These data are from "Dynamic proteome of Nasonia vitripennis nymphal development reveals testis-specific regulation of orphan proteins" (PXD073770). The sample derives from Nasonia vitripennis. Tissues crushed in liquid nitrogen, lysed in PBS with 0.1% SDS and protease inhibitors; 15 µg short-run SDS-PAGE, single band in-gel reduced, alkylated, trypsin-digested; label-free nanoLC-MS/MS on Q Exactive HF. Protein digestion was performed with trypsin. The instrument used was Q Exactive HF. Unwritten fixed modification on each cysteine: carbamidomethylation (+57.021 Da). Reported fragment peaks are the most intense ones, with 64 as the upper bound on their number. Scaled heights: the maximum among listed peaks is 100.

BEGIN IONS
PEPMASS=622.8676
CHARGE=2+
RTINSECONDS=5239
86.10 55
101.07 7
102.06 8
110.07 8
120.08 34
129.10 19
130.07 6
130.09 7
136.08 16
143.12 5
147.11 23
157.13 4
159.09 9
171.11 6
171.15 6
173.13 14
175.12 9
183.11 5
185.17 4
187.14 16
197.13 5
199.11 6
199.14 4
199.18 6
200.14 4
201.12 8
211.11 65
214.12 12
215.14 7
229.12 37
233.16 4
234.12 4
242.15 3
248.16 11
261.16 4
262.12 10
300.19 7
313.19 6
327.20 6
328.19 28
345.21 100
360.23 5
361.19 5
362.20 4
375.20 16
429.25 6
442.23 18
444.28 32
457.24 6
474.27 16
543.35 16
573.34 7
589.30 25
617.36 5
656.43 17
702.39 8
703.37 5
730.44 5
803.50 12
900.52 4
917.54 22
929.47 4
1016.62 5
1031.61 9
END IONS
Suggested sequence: (+42.01)-SVVNFIVVPTK
Confidence: firm, 99%
Formula: C59H97N13O16; Mass error: +2.4 ppm; Intensity explained: 79%; Backbone bonds with an ion: 9 of 10; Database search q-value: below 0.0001; Protein: sphinganine-1-phosphate aldolase (100124107, A0A7M7R414); Protein's organism: Nasonia vitripennis
Interpreted peaks:
86.10  imm L/I
102.06  a1
120.08  imm F
129.10  y1-H2O
130.09  y1-NH3
147.11  y1
171.11  internal-PT-CO
171.15  internal-VV-CO
197.13  internal-VP
199.11  internal-PT
199.14  internal-VV
201.12  a2
211.11  b2-H2O
214.12  internal-VN
229.12  b2
233.16  internal-FI-CO
234.12  internal-NF-CO
248.16  y2
261.16  internal-FI
262.12  internal-NF
300.19  a3
313.19  internal-VVN
327.20  y3-H2O
328.19  b3
345.21  y3
360.23  internal-FIV
361.19  internal-VNF
375.20  internal-NFI
442.23  b4
444.28  y4
474.27  internal-VNFI
543.35  y5
589.30  b5
656.43  y6
702.39  b6
803.50  y7
900.52  b8
917.54  y8
1016.62  y9